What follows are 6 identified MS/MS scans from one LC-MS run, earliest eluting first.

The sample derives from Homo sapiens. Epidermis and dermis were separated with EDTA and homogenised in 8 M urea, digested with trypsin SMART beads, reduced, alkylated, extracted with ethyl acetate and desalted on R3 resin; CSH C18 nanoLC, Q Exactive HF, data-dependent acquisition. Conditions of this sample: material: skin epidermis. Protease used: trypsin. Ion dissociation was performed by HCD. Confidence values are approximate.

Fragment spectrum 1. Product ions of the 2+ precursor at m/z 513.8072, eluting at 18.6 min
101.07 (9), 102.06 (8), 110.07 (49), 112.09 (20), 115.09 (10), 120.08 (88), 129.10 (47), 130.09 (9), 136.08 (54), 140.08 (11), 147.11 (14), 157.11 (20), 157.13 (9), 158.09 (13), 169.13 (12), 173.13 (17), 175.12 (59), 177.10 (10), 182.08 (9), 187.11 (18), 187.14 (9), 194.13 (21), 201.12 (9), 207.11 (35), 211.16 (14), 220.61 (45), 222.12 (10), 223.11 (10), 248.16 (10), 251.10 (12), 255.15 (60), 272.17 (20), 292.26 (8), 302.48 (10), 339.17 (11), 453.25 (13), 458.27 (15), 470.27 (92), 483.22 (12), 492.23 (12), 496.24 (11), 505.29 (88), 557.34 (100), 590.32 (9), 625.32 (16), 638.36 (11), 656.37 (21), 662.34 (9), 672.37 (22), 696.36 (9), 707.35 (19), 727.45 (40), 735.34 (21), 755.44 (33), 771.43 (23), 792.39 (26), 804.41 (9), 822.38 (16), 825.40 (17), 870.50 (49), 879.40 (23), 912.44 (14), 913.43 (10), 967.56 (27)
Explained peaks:
mz,ion
175.12,y1 +R
272.17,y2 +P
458.27,y4 +SV
557.34,y5 +V
672.37,y6 +D
771.43,y7 +V
870.50,y8 +V
470.27,b4
656.37,b6 +VS
755.44,b7 +V
157.11,y1-H2O
158.09,y1-NH3
255.15,y2-NH3
453.25,b4-NH3
638.36,b6-H2O
727.45,a7
505.29,parent-NH3++
187.11,int(VS)
112.09,imm. R-NH3
Best candidate: RVVDVSVPR
Probability correct: 0.99
Chemical formula: C44H79N15O13 | Calculated monoisotopic mass: 1025.5982 Da | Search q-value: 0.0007 | Species: Homo sapiens | Stretches of unproven order: none

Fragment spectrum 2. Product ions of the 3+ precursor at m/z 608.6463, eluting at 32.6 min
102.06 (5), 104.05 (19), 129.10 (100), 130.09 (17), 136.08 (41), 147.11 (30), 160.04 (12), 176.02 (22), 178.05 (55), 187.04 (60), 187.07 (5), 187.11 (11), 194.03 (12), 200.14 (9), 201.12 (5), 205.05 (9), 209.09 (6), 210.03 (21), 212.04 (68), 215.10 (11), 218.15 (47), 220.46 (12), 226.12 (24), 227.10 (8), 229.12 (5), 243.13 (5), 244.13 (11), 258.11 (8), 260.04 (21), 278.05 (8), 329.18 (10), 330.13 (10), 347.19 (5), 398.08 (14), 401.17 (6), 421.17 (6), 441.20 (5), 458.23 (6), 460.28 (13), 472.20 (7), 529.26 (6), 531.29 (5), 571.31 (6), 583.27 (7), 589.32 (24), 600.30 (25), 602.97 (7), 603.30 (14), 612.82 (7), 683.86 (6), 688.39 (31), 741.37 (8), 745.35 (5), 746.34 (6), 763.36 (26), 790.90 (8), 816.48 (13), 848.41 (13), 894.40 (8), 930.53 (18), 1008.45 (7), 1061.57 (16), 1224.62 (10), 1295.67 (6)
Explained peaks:
mz,ion
147.11,y1 +K
218.15,y2 +A
347.19,y3 +E
460.28,y4 +L
589.32,y5 +E
688.39,y6 +V
816.48,y7 +K
930.53,y8 +N
1061.57,y9 +M
531.29,y9++
1224.62,y10 +Y
612.82,y10++
1295.67,y11 +A
683.86,y12++ +A
741.37,y13++ +D
790.90,y14++ +V
848.41,y15++ +D
244.13,b2 +KD
458.23,b4 +VD
529.26,b5 +A
600.30,b6 +A
763.36,b7 +Y
894.40,b8 +M
1008.45,b9 +N
129.10,y1-H2O
130.09,y1-NH3
200.14,y2-H2O
201.12,y2-NH3
329.18,y3-H2O
571.31,y5-H2O
226.12,b2-H2O
227.10,b2-NH3
441.20,b4-NH3
583.27,b6-NH3
745.35,b7-H2O
746.34,b7-NH3
602.97,parent-NH3+++
187.07,int(DA)
187.11,int(DV-CO)
215.10,int(DV)
229.12,int(VE)
243.13,int(EL)
258.11,int(DAA)
330.13,int(DVD)
401.17,int(DVDA)
421.17,int(DAAY)
102.06,imm. E
104.05,imm. M
136.08,imm. Y
603.30,parent-NH3+++ iso1
Best candidate: KDVDAAYMNKVELEAK
Probability correct: 0.99
Chemical formula: C79H130N20O27S | Calculated monoisotopic mass: 1822.9135 Da | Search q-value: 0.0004 | Stretches of unproven order: none

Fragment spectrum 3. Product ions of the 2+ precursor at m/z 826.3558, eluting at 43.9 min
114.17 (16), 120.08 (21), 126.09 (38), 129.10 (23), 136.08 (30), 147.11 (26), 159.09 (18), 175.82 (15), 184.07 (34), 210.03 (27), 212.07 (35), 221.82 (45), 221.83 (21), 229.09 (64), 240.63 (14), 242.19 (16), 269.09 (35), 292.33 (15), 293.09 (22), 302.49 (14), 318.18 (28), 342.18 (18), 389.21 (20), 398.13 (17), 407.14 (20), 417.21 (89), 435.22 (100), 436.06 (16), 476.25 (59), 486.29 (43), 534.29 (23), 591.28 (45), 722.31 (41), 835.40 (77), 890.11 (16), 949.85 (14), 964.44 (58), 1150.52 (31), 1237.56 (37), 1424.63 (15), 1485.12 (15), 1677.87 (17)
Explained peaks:
mz,ion
147.11,y1 +K
318.18,y3 +GN
389.21,y4 +A
476.25,y5 +S
591.28,y6 +D
722.31,y7 +M
835.40,y8 +L
964.44,y9 +E
1150.52,y10 +W
1237.56,y11 +S
229.09,b2 +NN
129.10,y1-H2O
212.07,b2-NH3
269.09,b3-NH3
398.13,b4-NH3
159.09,imm. W
Best candidate: NNGESWELMDSAGNK
Probability correct: 0.99
Chemical formula: C67H102N20O27S | Calculated monoisotopic mass: 1650.6944 Da | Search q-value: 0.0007 | Species: Homo sapiens | Stretches of unproven order: G3-E4, G13-N14

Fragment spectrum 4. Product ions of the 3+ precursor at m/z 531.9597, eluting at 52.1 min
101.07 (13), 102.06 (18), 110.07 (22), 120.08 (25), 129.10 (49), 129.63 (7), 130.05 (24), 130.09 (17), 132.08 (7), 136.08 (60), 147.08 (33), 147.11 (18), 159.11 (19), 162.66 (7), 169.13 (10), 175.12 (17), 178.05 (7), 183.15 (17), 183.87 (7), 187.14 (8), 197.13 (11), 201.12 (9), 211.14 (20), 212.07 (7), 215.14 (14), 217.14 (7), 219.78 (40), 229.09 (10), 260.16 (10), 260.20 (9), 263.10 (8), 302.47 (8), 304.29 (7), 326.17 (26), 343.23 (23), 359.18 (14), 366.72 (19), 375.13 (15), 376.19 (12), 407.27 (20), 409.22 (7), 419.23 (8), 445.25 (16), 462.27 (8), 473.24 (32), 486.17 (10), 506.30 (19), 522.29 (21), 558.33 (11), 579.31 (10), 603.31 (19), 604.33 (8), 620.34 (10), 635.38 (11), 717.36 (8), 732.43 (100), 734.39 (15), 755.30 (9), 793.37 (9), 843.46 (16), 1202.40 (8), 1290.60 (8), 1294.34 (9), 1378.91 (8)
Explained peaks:
mz,ion
147.11,y1 +K
260.20,y2 +L
407.27,y3 +F
522.29,y4 +D
635.38,y5 +I
732.43,y6 +P
366.72,y6++
343.23,b3 +KTL
506.30,b4 +Y
620.34,b5 +N
734.39,b6 +N
129.10,y1-H2O
130.09,y1-NH3
843.46,y7-NH3
603.31,b5-NH3
717.36,b6-NH3
359.18,b6-NH3++
183.15,int(PI-CO)
187.14,int(TL-CO)
197.13,int(TL-H2O)
211.14,int(PI)
215.14,int(TL)
229.09,int(NN)
263.10,int(DF)
326.17,int(PID)
376.19,int(IDF)
473.24,int(PIDF)
101.07,imm. Q
120.08,imm. F
136.08,imm. Y
Best candidate: KTLYNNQPIDFLK
Probability correct: 0.99
Chemical formula: C74H116N18O21 | Calculated monoisotopic mass: 1592.8562 Da | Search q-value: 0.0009 | Species: Homo sapiens | Stretches of unproven order: K1-L3

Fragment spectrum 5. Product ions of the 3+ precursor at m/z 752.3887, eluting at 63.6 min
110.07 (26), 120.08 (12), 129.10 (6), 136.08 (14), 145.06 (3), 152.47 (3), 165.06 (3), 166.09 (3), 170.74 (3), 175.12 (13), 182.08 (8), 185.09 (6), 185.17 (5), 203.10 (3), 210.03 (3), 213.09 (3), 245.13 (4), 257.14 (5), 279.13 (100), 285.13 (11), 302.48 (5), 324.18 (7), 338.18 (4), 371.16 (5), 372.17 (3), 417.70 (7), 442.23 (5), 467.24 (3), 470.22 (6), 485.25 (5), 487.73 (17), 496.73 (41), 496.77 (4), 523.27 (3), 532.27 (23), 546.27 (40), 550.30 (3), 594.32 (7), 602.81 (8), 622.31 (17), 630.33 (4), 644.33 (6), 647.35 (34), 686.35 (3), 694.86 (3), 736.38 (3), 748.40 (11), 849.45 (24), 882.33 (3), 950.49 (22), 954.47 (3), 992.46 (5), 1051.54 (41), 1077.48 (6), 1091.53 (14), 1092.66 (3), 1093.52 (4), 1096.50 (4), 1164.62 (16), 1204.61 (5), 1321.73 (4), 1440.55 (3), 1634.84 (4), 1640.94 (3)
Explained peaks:
mz,ion
175.12,y1 +R
550.30,y4 +FLD
647.35,y5 +P
324.18,y5++
748.40,y6 +T
849.45,y7 +T
950.49,y8 +T
1051.54,y9 +T
1164.62,y10 +I
285.13,b2 +HF
372.17,b3 +S
485.25,b4 +I
622.31,b5 +H
417.70,b7++ +PD
992.46,b9 +TG
496.73,b9++
1091.53,b10 +V
546.27,b10++
1204.61,b11 +I
602.81,b11++
630.33,y5-NH3
467.24,b4-H2O
487.73,b9-H2O++
644.33,b12-H2O++
694.86,b13-H2O++
257.14,a2
594.32,a5
185.09,int(PD-CO)
203.10,int(TT)
213.09,int(PD)
245.13,int(PF)
338.18,int(SIH)
371.16,int(PDTG)
470.22,int(PDTGV)
110.07,imm. H
120.08,imm. F
Best candidate: HFSIHPDTGVITTTTPFLDR
Probability correct: 0.99
Chemical formula: C102H155N27O31 | Calculated monoisotopic mass: 2254.1382 Da | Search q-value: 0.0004 | Species: Homo sapiens | Stretches of unproven order: H1-F2, P6-D7, T8-G9, F17-D19

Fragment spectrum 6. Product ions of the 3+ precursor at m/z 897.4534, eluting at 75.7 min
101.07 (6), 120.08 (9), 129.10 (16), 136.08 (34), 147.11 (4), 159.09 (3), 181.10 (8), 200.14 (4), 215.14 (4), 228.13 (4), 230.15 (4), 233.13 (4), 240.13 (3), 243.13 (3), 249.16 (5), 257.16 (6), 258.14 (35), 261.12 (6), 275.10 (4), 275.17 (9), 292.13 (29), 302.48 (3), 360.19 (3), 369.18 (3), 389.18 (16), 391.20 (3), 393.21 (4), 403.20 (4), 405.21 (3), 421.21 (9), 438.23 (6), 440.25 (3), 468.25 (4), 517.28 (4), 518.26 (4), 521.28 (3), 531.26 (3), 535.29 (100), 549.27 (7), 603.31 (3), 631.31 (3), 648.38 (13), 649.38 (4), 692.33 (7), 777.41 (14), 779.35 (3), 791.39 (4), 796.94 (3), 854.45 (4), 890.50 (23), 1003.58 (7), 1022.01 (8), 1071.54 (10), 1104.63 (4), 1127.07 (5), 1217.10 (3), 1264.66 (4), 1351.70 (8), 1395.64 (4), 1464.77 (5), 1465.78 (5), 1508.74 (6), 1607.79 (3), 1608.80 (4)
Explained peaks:
mz,ion
147.11,y1 +K
275.17,y2 +Q
438.23,y3 +Y
535.29,y4 +P
777.41,y6 +EI
890.50,y7 +L
1003.58,y8 +I
1104.63,y9 +T
1264.66,y10 +C[+57.0215]
1351.70,y11 +S
1464.77,y12 +L
796.94,y13++ +K
854.45,y14++ +D
1022.01,y17++ +GYD
1071.54,y18++ +V
1217.10,y20++ +YQ
258.14,b3 +SGI
421.21,b4 +Y
549.27,b5 +Q
1127.07,b20++
129.10,y1-H2O
257.16,y2-H2O
517.28,y4-H2O
518.26,y4-NH3
240.13,b3-H2O
403.20,b4-H2O
531.26,b5-H2O
631.31,b6-NH3
230.15,a3
393.21,a4
521.28,a5
200.14,int(QV-CO)
215.14,int(TI)
228.13,int(QV)
233.13,int(PY-CO)
243.13,int(LE)
261.12,int(PY)
292.13,int(YQ)
389.18,int(PYQ)
391.20,int(YQV)
405.21,int(IYQ)
101.07,imm. Q
136.08,imm. Y
1465.78,y12 iso1
Best candidate: SGIYQVGYDDKLSC[+57.0215]TILEIPYQK
Probability correct: 0.99
Chemical formula: C121H188N28O39S | Calculated monoisotopic mass: 2689.3309 Da | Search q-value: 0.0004 | Species: Homo sapiens | Stretches of unproven order: S1-I3, G7-D9, E18-I19